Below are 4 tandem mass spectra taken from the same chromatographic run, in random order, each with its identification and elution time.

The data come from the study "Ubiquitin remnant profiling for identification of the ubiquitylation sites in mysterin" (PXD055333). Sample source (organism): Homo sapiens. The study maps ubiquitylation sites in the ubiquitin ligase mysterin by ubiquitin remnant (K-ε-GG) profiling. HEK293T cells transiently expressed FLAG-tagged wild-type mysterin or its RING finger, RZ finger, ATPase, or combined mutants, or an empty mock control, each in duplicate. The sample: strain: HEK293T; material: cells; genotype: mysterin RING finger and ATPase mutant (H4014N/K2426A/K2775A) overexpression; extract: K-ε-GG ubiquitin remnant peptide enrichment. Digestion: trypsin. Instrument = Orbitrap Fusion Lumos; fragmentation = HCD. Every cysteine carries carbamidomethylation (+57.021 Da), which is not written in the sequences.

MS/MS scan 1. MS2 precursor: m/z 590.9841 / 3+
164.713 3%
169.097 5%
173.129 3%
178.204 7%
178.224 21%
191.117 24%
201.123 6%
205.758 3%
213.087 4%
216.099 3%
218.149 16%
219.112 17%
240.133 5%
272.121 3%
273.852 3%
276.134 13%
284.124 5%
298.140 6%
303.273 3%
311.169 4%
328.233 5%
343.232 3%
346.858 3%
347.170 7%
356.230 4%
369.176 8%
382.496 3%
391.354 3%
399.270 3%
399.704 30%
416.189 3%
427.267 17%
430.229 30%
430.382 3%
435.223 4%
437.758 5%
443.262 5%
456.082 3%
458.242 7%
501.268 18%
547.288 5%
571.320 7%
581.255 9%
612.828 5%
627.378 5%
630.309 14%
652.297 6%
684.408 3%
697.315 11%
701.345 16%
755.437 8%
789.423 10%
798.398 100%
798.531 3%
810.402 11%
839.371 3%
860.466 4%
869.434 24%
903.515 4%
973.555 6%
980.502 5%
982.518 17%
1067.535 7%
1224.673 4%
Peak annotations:
ion	m/z
y8+	798.398
y4+	430.229
y8++	399.704
y9+	869.434
a2+	191.117
y5+	501.268
y10+	982.518
int(K[+114.0429]IA)	427.267
b2+	219.112
y7+	701.345
y2+	218.149
y6+	630.309
b3+	276.134
b7+	789.423
int(PAEAPD)	581.255
int(APAE)	369.176
b11++	571.320
b4+	347.170
int(PAE)	298.140
y2-NH3+	201.123
b9+	973.555
int(SIK[+114.0429])	443.262
int(AP)	169.097
int(APA)	240.133
int(APD)	284.124
int(IK[+114.0429]-CO)	328.233
y11++	612.828
b6+	547.288
int(PD)	213.087
int(IK[+114.0429])	356.230
y9++	435.223
b5-H2O+	416.189
int(GAS)	216.099
int(AEA)	272.121
Candidate peptides: {"FAGASIK[+114.0429]IAPAEAPDAK": 0.99}
Probably mixed in: ISGLIYEETR (2+), giving y5+ 697.315, y6+ 810.402, y8+ 980.502, y9+ 1067.535
Eluted at 59.5 min

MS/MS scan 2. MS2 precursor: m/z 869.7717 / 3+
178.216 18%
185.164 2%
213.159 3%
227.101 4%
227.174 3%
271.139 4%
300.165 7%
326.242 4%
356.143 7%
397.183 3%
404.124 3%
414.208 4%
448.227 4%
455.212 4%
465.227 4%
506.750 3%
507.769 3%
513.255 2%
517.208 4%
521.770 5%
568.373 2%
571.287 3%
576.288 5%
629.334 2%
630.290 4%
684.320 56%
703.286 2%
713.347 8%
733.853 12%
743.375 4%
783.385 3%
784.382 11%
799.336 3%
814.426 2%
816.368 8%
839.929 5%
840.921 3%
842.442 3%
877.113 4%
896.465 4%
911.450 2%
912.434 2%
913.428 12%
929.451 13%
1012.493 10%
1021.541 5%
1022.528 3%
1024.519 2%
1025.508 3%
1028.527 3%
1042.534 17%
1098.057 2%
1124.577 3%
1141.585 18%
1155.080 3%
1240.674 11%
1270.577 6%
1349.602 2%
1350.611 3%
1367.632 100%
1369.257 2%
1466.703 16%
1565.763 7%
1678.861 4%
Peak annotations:
ion	m/z
y11+	1367.632
y11++	684.320
b8+	1042.534
y12+	1466.703
b7+	929.451
y7+	913.428
y12++	733.853
y6+	784.382
b10+	1240.674
y8+	1012.493
y5+	713.347
b6+	816.368
int(PEE)	356.143
y13+	1565.763
b2+	300.165
y10+	1270.577
y4+	576.288
b8++	521.770
y14++	839.929
int(VPEE)	455.212
int(LLV)	326.242
int(PE)	227.101
b7++	465.227
y15++	896.465
int(NCEL)	517.208
y14+	1678.861
b3+	414.208
y3+	448.227
int(LL)	227.174
int(LV)	213.159
b9-NH3+	1124.577
int(NCE)	404.124
y13++	783.385
b6-NH3+	799.336
b3-NH3+	397.183
y8++	506.750
b8-NH3+	1025.508
y11-NH3+	1350.611
b5+	703.286
b7-NH3+	912.434
b8-H2O+	1024.519
b8-NH3++	513.255
b7-H2O+	911.450
int(LV-CO)	185.164
Candidate peptides: {"GK[+114.0429]NCELLLVVPEEVEAHQSWR": 0.99}
Eluted at 79.7 min

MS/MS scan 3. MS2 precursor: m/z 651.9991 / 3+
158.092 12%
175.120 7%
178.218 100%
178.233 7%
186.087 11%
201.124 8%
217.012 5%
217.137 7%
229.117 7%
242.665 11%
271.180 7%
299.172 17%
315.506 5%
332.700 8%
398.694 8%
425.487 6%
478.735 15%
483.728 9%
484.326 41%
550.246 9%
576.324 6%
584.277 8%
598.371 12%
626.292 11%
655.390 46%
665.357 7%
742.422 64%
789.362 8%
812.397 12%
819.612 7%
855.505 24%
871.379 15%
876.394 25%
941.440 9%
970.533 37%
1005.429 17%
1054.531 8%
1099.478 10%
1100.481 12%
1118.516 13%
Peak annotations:
ion	m/z
y7+	742.422
y6+	655.390
y4+	484.326
y9+	970.533
y8+	855.505
b7+	871.379
y1-NH3+	158.092
y5+	598.371
b9+ M+1	1100.481
y4++	242.665
b9+	1099.478
b9++	550.246
b8-H2O++	483.728
int(LS)	201.124
int(ID)	229.117
y2-NH3+	271.180
y1+	175.120
Candidate peptides: {"GSESHK[+114.0429]MIDLSGNPVLR": 0.99}
Eluted at 59.6 min

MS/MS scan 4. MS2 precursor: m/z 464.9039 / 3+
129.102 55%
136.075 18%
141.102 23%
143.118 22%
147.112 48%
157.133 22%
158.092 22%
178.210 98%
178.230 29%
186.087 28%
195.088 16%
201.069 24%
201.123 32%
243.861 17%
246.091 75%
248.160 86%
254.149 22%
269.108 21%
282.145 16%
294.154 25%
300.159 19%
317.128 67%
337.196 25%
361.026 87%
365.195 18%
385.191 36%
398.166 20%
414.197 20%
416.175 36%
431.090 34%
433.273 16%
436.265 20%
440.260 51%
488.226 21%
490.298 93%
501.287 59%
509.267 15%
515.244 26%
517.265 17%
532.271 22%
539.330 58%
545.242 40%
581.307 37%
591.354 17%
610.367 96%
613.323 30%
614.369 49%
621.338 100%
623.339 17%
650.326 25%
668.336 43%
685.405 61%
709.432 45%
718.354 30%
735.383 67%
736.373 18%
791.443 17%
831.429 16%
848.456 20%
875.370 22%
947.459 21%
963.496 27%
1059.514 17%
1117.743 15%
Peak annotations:
ion	m/z
y4+	621.338
y3+	490.298
y2+	248.160
b2+	246.091
b3+	317.128
y5+	735.383
y1-H2O+	129.102
y1+	147.112
b5+	545.242
y5-NH3+	718.354
y7+	963.496
int(NMK[+114.0429])	488.226
int(NALD)	414.197
Candidate peptides: {"MNALDLNMK[+114.0429]TK": 0.99}
Probably mixed in: KVLCLAVAVGHVK (3+), giving y4+ 440.260, b4+ 501.287, y5+ 539.330, y6+ 610.367, b5+ 614.369, b6+ 685.405, y7+ 709.432
Eluted at 54.3 min